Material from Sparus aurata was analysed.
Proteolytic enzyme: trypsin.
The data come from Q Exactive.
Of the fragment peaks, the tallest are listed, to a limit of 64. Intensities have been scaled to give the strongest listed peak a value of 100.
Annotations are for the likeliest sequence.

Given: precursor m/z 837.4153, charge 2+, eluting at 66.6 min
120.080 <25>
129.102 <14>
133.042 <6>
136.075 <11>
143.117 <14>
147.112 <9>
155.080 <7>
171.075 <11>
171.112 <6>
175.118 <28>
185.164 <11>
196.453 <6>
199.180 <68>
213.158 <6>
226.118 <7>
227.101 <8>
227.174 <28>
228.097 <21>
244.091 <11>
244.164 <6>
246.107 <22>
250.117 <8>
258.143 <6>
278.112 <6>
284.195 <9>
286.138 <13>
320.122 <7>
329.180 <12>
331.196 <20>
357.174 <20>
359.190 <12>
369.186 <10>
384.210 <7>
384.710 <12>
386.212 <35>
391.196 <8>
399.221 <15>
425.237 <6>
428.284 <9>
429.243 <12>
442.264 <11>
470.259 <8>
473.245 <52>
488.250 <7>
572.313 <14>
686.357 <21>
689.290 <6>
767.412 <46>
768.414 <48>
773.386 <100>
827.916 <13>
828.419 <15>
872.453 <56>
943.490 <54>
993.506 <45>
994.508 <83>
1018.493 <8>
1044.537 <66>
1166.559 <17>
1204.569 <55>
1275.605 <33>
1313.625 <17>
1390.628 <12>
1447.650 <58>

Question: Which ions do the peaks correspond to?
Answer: 175.118 y_1 | 386.212 y_3 | 473.245 y_4 | 572.313 y_5 | 686.357 y_6 | 773.386 y_7 | 872.453 y_8 | 943.490 y_9 | 1044.537 y_10 | 1204.569 y_11 | 1275.605 y_12 | 1390.628 y_13 | 1447.650 y_14 | 227.174 b_2 | 284.195 b_3 | 399.221 b_4 | 470.259 b_5 | 369.186 y_3-17 | 199.180 a_2 | 442.264 a_5 | 143.117 internal-LG-28 | 171.112 internal-LG | 244.091 internal-GDA | 258.143 internal-AVS | 286.138 internal-LGD | 357.174 internal-LGDA | 133.042 imm. C(cam)

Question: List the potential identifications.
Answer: {"LLGDAC(cam)TAVSNVSPNR": "99%"}
Further peaks fit a co-eluting peptide: TSGIFGDPEPPAQAQR/2 at m/z 835.91, with 246.107 b_3 | 359.190 b_4 | 767.412 y_7 | 993.506 y_9